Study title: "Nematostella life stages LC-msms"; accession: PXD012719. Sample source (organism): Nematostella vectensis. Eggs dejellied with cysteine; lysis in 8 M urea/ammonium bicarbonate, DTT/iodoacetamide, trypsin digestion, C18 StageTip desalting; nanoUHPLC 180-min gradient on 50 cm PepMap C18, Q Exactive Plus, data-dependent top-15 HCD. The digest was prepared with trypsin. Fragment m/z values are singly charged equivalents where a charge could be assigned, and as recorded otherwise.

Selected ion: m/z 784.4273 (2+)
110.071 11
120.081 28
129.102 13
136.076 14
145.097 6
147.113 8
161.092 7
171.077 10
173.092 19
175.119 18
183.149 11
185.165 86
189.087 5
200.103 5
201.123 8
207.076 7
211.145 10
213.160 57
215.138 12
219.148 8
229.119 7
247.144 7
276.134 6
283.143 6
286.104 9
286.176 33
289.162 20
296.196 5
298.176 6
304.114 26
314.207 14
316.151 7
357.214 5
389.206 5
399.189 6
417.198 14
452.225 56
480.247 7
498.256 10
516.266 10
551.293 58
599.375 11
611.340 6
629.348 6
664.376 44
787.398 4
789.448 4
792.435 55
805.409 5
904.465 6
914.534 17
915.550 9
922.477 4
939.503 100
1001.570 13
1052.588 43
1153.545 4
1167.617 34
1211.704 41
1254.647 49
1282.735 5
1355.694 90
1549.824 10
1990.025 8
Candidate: VLTSDLFQIVYNR (almost certain, 99%)
Elemental formula: C72H114N18O21
Matched intensity: 75%
Observed mass: 1566.840 Da
Peak labels:
939.503 → y7
1355.694 → y11
185.165 → a2
551.293 → y4
213.160 → b2
452.225 → y3
792.435 → y6
1254.647 → y10
664.376 → y5
1052.588 → y8
1167.617 → y9
120.081 → Imm-F
304.114 → TSD internal
289.162 → y2
175.119 → y1
314.207 → b3
417.198 → LTSD internal
136.076 → Imm-Y
215.138 → LT internal
498.256 → b5-18
516.266 → b5
171.077 → TS-18 internal
286.104 → TSD-18 internal
201.123 → DL-28 internal
161.092 → TS-28 internal
316.151 → SDL internal
229.119 → DL internal
629.348 → b6
611.340 → b6-18
276.134 → FQ internal
189.087 → TS internal
296.196 → b3-18
922.477 → y7-17